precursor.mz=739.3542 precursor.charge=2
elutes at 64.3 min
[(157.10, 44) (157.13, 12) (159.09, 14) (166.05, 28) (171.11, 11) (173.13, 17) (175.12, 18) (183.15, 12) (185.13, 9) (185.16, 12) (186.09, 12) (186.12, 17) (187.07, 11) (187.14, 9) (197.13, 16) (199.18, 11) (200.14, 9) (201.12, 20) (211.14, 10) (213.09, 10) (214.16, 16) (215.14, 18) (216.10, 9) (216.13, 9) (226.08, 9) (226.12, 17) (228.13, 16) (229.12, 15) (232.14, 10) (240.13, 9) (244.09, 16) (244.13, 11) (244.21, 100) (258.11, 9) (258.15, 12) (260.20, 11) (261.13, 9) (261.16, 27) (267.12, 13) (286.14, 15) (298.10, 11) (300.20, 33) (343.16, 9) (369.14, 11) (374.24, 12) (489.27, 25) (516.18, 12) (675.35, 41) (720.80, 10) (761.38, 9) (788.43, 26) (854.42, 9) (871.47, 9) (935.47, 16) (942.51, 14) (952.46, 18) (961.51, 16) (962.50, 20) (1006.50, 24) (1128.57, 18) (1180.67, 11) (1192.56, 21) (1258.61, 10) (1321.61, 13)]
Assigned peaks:
b2: 157.10
imm. W: 159.09
y2-NH3: 244.13
int GEA: 258.11
a3: 258.15
y2: 261.16
b3: 286.14
b4: 343.16
y3: 374.24
y4: 489.27
y5: 675.35
y6: 788.43
y7-CH4SO: 871.47
y7: 935.47
y8-CH4SO: 942.51
y8: 1006.50
y10-CH4SO: 1128.57
y10: 1192.56
y11: 1321.61
Plausible peptides:
1) GVEGEAM[Oxidation]LWDLNK (very high, 99%)
Mods: oxidation on M7
Chemical formula: C64H100N16O22S
Calculated mass: 1476.6919 Da
Error: +1.3 ppm
Intensity explained: 34%
Bonds covered: 10 of 12
Source protein: cysteine desulfurase (EHI_136380, A0A8U0WPM8)
Location: 307-319
Organism: Entamoeba histolytica
Residues whose order the peaks leave open: G1-V2, N12-K13

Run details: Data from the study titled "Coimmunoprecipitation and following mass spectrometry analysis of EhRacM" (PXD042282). Origin (species): Entamoeba histolytica HM-1:IMSS. Sample details: strain: HM-1:IMSS; material: trophozoites; genotype: HA-EhRacM overexpression; treatment: DSP crosslinking; medium: BIS medium; extract: anti-HA co-immunoprecipitation eluate. The digest was prepared with trypsin. MS instrument: Orbitrap Fusion Lumos.